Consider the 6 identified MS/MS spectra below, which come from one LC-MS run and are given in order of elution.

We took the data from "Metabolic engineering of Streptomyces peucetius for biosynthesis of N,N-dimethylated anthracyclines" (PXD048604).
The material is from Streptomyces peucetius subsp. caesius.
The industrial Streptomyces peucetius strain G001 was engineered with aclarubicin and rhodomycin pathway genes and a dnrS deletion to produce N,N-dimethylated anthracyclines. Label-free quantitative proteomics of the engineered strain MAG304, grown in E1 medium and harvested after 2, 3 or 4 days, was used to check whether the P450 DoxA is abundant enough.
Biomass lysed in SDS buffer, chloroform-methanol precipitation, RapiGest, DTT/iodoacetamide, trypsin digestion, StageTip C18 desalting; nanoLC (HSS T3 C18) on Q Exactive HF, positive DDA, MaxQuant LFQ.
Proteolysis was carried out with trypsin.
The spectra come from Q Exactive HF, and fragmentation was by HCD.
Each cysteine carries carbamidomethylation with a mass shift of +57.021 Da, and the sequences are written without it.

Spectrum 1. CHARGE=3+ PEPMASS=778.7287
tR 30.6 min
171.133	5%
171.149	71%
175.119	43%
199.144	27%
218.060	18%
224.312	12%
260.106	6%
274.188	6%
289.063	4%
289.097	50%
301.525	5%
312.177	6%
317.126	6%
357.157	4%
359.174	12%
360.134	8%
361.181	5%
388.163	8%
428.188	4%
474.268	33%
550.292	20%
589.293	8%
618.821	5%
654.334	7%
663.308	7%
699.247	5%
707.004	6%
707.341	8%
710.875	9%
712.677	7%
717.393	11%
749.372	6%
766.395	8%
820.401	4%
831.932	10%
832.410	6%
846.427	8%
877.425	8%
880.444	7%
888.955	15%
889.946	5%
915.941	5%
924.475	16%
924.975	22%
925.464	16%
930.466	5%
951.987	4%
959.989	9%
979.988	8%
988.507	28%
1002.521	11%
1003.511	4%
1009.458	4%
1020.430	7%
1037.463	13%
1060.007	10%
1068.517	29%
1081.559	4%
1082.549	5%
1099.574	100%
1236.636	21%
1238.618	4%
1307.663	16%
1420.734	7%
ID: VVCGAANNQLAHPGVEKDLADR
Posterior probability: 99%
Competing matches: none
Molecular formula: C97H160N32O33S | Calculated mass: 2333.1546 Da | Backbone bonds with an ion: 17 of 21
Interpreted peaks:
ion	m/z
a2	171.149
y1	175.119
b2	199.144
CG internal	218.060
VC internal	260.106
CGA internal	289.097
VCG internal	317.126
b3	359.174
CGAA internal	360.134
y3	361.181
VCGA internal	388.163
ANNQ internal	428.188
y4	474.268
y10^2	550.292
y5	589.293
y11^2	618.821
y12^2	654.334
y13^2	710.875
y20^3	712.677
y6	717.393
y14-17^2	766.395
y15^2	831.932
y7	846.427
y16-17^2	880.444
y16^2	888.955
y17^2	924.475
y17^2 isotope	924.975
y18^2	959.989
y19-17^2	979.988
y19^2	988.507
y9	1002.521
y20-17^2	1060.007
y20^2	1068.517
y10-18	1081.559
y10-17	1082.549
y10	1099.574
y11	1236.636
y12	1307.663
y13	1420.734

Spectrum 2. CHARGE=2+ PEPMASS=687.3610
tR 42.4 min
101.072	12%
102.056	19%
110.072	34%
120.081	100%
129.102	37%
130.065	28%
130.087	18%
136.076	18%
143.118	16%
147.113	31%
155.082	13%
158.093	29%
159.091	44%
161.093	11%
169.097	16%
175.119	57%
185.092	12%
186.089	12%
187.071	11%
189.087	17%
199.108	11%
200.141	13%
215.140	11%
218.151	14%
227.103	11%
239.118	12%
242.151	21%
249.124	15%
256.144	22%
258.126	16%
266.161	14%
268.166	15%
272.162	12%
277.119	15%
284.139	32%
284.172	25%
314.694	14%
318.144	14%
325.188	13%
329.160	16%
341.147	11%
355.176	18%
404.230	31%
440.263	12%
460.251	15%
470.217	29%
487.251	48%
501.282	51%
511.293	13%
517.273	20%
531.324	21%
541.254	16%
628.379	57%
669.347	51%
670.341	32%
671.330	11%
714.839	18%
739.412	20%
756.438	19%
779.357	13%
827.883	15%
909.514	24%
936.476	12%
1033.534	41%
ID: TSFEGIDIAGVHK
Posterior probability: 99%
Competing matches: none
Molecular formula: C61H96N16O20 | Calculated mass: 1372.6987 Da | Backbone bonds with an ion: 6 of 12
Interpreted peaks:
ion	m/z
imm(E)	102.056
imm(H)	110.072
imm(F)	120.081
y1-18	129.102
y1-17	130.087
y1	147.113
a2	161.093
b2	189.087
IAG internal	242.151
y2-18	266.161
y2	284.172
b3-18	318.144
y4	440.263
y7	739.412
y9	909.514

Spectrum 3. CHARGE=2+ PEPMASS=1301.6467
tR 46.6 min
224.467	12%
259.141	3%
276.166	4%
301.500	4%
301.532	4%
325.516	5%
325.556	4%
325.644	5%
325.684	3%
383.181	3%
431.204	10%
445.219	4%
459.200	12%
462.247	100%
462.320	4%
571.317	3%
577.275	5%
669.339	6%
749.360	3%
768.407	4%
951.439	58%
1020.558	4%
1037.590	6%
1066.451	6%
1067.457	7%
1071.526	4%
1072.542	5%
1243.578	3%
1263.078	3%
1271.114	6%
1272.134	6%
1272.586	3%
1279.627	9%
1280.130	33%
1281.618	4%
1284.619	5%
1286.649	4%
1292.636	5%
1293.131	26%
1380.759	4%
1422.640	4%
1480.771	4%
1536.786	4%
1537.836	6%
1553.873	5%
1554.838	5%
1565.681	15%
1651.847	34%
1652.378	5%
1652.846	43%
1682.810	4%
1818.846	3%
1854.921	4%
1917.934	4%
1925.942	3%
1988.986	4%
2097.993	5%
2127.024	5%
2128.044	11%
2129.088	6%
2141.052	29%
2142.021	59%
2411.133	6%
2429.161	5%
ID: TYGHPIVLRPVSSEDAMTADWTR
Posterior probability: 90%
Competing matches: none
Molecular formula: C114H176N32O36S | Calculated mass: 2601.2646 Da | Backbone bonds with an ion: 10 of 22
Interpreted peaks:
ion	m/z
y2-17	259.141
y2	276.166
a4	431.204
y3-17	445.219
b4	459.200
y3	462.247
y4	577.275
b6	669.339
y6	749.360
b7	768.407
y8	951.439
b9-17	1020.558
b9	1037.590
y9	1066.451
y9 isotope	1067.457
y19^2	1072.542
precursor-18^2	1292.636
precursor-17^2	1293.131
y14	1565.681
b15	1651.847
b15 isotope	1652.846
b20	2141.052
b22-17	2411.133

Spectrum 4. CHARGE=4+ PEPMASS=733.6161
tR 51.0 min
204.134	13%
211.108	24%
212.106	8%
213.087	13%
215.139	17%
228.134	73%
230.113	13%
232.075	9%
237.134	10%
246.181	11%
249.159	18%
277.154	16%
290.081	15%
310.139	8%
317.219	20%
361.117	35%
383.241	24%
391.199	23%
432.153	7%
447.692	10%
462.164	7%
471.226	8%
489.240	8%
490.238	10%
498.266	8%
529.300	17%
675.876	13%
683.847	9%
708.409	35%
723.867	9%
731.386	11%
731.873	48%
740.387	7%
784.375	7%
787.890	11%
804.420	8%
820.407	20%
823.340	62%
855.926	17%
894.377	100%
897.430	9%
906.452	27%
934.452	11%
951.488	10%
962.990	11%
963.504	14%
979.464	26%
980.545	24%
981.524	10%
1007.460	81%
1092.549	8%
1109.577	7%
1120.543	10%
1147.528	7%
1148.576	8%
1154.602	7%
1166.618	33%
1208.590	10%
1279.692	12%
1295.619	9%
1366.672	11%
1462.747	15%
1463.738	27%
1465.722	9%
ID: AMREGYDAIITACEALGEGSKPLDHVK
Posterior probability: 99%
Competing matches: none
Molecular formula: C125H203N35O42S2 | Calculated mass: 2930.4266 Da | Backbone bonds with an ion: 15 of 26
Interpreted peaks:
ion	m/z
IT internal	215.139
AC internal	232.075
HV internal	237.134
y2	246.181
CE internal	290.081
ACE internal	361.117
y3	383.241
ACEA internal	432.153
b8^2	447.692
TACE internal	462.164
y4	498.266
y13^2	675.876
y6	708.409
y14-18^2	731.386
y14-17^2	731.873
y14^2	740.387
y15^2	820.407
b7	823.340
y16^2	855.926
b8	894.377
y17^2	906.452
y18^2	962.990
a9	979.464
y9	980.545
b9	1007.460
a10	1092.549
b10	1120.543
y11	1166.618
b23-18^2	1208.590
y12	1279.692
y14-17	1462.747

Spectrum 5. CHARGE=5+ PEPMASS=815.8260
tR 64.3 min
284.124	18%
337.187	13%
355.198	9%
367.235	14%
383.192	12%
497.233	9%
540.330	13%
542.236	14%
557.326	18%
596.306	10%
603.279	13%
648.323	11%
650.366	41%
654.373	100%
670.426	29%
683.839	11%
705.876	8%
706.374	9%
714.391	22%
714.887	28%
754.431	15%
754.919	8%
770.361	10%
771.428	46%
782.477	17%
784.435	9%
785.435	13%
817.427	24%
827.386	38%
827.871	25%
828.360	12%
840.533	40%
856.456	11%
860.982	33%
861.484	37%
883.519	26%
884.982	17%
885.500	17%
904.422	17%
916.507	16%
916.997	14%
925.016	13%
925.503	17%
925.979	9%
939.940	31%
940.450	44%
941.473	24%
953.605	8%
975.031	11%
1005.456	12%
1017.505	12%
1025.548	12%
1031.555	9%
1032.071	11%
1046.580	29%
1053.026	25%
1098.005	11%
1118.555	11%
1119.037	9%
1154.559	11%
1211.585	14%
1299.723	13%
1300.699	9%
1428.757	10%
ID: LLPGVLGNAESHRDDSFAPGAMANLLEGPVYTKPPVWR
Posterior probability: 90%
Competing matches: none
Molecular formula: C184H284N50O53S | Calculated mass: 4074.0786 Da | Backbone bonds with an ion: 12 of 37
Interpreted peaks:
ion	m/z
EGP internal	284.124
LPGV internal	367.235
EGPV internal	383.192
y4	557.326
y11^2	650.366
y5	654.373
y12-18^2	705.876
y12-17^2	706.374
y12^2	714.887
y13^2	771.428
y6	782.477
y7	883.519
y15^2	884.982
b20^2	1017.505
y8	1046.580
b21^2	1053.026
b22^2	1118.555
y11	1299.723
y12	1428.757
Apparently also in the isolation window: KAPTVWTPGSLNNEIGLPLTALR, 3+, precursor 816.80. Ions: y6 670.426, b7 784.435, y8 840.533, b10 1025.548

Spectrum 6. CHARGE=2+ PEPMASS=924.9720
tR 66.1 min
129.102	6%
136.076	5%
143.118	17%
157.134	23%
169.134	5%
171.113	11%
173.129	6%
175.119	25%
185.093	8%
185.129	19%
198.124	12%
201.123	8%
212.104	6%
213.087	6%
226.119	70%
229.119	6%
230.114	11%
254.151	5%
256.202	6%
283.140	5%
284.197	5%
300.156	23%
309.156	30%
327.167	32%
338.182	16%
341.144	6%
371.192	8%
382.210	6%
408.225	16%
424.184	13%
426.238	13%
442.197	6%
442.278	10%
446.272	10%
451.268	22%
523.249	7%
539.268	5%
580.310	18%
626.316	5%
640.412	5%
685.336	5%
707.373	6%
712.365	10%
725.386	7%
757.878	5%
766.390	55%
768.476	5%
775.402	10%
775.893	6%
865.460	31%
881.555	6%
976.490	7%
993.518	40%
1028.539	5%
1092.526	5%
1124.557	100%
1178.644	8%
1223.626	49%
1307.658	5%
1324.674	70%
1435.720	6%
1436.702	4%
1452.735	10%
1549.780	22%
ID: ALDPQTVMQVWELYR
Posterior probability: 99%
Competing matches: none
Molecular formula: C84H129N21O24S | Calculated mass: 1847.9240 Da | Backbone bonds with an ion: 13 of 14
Interpreted peaks:
ion	m/z
imm(Y)	136.076
a2	157.134
TV-28 internal	173.129
y1	175.119
DP-28 internal	185.093
b2	185.129
PQ-28 internal	198.124
TV internal	201.123
QT-18 internal	212.104
DP internal	213.087
PQ internal	226.119
LD internal	229.119
QT internal	230.114
b3	300.156
PQT-18 internal	309.156
PQT internal	327.167
y2	338.182
DPQ internal	341.144
PQTV internal	426.238
DPQT internal	442.197
y3	451.268
y4	580.310
b6	626.316
PQTVMQ internal	685.336
b7-18	707.373
b7	725.386
y5	766.390
y12^2	775.402
y6	865.460
y7-17	976.490
y7	993.518
y8	1124.557
y9	1223.626
y10-17	1307.658
y10	1324.674
y11	1452.735
y12	1549.780